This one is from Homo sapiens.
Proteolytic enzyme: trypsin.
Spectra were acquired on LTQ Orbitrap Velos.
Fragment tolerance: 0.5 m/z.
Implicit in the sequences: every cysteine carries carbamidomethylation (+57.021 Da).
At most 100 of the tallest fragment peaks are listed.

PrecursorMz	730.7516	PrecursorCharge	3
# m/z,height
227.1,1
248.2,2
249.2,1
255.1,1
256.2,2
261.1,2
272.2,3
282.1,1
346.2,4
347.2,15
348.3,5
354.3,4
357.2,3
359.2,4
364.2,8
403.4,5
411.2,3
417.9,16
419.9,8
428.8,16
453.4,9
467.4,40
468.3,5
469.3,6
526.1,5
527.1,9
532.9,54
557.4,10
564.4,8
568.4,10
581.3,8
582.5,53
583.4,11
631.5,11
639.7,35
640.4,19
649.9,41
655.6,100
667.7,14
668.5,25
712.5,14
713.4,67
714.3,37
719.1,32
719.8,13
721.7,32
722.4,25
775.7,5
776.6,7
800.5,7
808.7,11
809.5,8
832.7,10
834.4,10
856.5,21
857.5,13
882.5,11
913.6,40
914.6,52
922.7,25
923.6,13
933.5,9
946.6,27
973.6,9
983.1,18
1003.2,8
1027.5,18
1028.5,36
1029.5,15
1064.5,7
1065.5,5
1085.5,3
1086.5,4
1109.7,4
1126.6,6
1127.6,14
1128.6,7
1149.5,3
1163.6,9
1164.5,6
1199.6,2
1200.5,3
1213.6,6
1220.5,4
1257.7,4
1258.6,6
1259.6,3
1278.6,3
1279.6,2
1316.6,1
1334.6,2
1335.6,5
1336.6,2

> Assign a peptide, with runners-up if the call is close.
  LLHYLGHVMVNGPTTPIPVK[Label:2H(4)]: 99%

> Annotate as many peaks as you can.
ion	m/z
y3	347.2
y5	557.4
y8	856.5
y8^2	428.8
y9	913.6
y10	1027.5
y11	1126.6
y12	1257.7
y16^2	832.7
y18^3	655.6
b2	227.1
b3	364.2
b7	834.4
b7^2	417.9
b8	933.5
b8^2	467.4
b9	1064.5
b9^2	532.9
b10	1163.6
b10^2	582.5
b11^2	639.7
b12	1334.6
b12^2	667.7
b17^2	922.7
y18-H2O^2	973.6
b3-H2O	346.2
y8 isotope	857.5
b9 isotope	1065.5
b10 isotope	1164.5

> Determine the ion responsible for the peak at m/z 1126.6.
Assignment for m/z 1126.6: y11, i.e. the last 11 residues (VNGPTTPIPVK), charge 1+.

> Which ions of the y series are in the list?
y3, y5, y8, y9, y10, y11, y12, y16 and y18.